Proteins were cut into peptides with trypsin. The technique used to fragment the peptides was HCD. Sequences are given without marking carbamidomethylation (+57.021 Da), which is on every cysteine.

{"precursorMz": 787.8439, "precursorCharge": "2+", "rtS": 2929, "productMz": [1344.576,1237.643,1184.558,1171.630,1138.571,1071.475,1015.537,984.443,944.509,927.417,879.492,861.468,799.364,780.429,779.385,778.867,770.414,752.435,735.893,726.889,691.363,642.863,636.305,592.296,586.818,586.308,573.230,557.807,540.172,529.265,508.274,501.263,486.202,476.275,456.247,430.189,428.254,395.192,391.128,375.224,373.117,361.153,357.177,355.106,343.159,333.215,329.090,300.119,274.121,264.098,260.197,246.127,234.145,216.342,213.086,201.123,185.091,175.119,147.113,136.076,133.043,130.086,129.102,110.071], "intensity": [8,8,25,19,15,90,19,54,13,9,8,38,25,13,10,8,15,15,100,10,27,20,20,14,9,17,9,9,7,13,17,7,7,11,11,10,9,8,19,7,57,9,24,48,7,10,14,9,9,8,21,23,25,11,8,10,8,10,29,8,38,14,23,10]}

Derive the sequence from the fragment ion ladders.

The precursor m/z of 787.8439 at charge 2+ translates to a neutral mass of 1573.673 Da.

Reading from the C-terminal end, the y series starts at water plus a proton (19.018):
y1 147.113: +128.095 = K
y2 260.197: +113.084 = L/I
y3 375.224: +115.027 = D
y4 476.275: +101.051 = T
y5 636.305: +160.030 = C(+57.02)
y6 799.364: +163.059 = Y
y7 927.417: +128.053 = Q
y8 984.443: +57.026 = G
y9 1071.475: +87.032 = S
y10 1184.558: +113.083 = L/I
Beyond the last y ion, up to the whole peptide (MH+): 390.12 = a gap, left open

Sequence with mass gaps: <390.12>LSGQYCTDLK. Leu and Ile weigh the same, so both are written L.

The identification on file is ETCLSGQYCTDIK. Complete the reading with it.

390.12: ETC(+57.02), 390.121 by calculation
Calculated mass 1573.675 Da; observed 1573.673 Da.

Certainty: 99%
Ion assignments: 129.102 -> y1-H2O, 130.086 -> y1-NH3, 133.043 -> C(cam) immonium, 136.076 -> Y immonium, 147.113 -> y1, 213.086 -> b2-H2O, 260.197 -> y2, 361.153 -> int(CLS), 373.117 -> b3-H2O, 375.224 -> y3, 391.128 -> b3, 476.275 -> y4, 486.202 -> b4-H2O, 540.172 -> int(YCTD), 573.230 -> b5-H2O, 636.305 -> y5, 799.364 -> y6, 927.417 -> y7, 984.443 -> y8, 1071.475 -> y9, 1184.558 -> y10